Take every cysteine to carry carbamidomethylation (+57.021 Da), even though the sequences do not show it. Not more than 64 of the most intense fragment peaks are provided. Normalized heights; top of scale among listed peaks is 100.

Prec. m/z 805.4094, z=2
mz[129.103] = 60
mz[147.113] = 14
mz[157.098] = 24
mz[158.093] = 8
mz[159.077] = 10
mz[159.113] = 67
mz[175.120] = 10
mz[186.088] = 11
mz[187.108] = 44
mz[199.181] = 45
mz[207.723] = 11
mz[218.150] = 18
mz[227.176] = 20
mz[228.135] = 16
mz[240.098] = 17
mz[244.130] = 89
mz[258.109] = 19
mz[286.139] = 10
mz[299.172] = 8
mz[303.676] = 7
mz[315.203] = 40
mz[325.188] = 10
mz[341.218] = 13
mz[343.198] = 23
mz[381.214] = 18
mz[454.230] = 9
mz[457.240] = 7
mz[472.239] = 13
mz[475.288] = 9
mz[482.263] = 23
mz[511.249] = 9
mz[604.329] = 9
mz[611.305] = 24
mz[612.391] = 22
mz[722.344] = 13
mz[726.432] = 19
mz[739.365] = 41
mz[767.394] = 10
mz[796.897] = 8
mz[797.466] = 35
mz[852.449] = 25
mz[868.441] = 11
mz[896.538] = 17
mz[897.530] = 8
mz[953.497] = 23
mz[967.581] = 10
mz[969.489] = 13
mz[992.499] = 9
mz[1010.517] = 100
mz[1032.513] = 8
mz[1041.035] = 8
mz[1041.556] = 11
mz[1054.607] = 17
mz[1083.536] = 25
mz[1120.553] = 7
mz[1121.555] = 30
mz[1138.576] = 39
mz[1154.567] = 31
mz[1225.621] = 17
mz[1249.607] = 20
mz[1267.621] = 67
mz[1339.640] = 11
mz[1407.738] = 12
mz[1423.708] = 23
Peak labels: 1010.52 is y9, 244.13 is b3, 159.11 is a2, 1267.62 is y11, 129.10 is y1-H2O, 187.11 is b2, 739.37 is y6, 315.20 is a4, 1138.58 is y10, 1121.56 is y10-NH3, 852.45 is y7, 157.10 is int(VG), 611.31 is y5, 1423.71 is y13, 343.20 is b4, 953.50 is y8, 482.26 is y4, 1249.61 is y11-H2O, 258.11 is int(EQ), 218.15 is y2, 381.21 is y3, 240.10 is int(EQ-H2O), 147.11 is y1, 472.24 is b5, 722.34 is y6-NH3, 186.09 is int(QG), 325.19 is b4-H2O, 286.14 is int(GVE), 992.50 is y9-H2O, 454.23 is b5-H2O, 796.90 is parent-NH3²⁺, 158.09 is int(QG-CO)
Shortlist:
1. SVGVEQGTIQETYAK, 99%
PTMs: none | Molecular formula: C69H112N18O26 | Theoretical neutral mass: 1608.7995 Da | Mass error: +2.9 ppm | Intensity explained: 67% | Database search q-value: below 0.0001
Further peaks fit a co-eluting peptide: SALNAANTTYETVQK (2+, m/z 805.91): 159.08 is b2, 457.24 is b5, 475.29 is y4, 604.33 is y5, 767.39 is y6, 868.44 is y7, 969.49 is y8, 1083.54 is y9, 1154.57 is y10

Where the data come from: Species sampled: Burkholderia sp. H5.7(2011). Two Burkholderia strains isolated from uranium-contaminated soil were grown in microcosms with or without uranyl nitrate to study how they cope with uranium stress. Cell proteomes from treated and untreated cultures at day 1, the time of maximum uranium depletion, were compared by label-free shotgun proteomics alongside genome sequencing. Recorded for this sample: strain: SRS-46; genome: SAMN08567954; material: cells; treatment: untreated (no uranium); dose: 0 µM uranium; time: 1 day; medium: 4 M medium with 0.04% yeast extract. Digestion: trypsin. Recorded on Q Exactive.